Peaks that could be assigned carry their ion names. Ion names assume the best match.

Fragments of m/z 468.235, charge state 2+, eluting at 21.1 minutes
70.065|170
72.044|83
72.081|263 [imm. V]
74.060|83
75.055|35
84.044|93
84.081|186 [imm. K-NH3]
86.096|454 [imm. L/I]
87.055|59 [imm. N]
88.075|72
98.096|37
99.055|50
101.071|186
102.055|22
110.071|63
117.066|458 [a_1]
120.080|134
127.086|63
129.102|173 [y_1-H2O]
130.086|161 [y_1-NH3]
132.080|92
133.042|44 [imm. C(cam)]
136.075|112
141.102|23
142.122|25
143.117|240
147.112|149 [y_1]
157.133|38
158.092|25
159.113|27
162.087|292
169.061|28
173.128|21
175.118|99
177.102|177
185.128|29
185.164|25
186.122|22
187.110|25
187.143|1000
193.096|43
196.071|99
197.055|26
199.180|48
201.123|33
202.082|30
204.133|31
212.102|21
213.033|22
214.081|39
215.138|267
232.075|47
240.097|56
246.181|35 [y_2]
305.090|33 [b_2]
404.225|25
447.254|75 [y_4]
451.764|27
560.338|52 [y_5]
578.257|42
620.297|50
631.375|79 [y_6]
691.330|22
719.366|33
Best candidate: (cam)-SC(cam)ALSNVK
ID confidence: 75%
Measured neutral mass: 934.455 Da

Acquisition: enzyme=trypsin. Precursors were fragmented using HCD.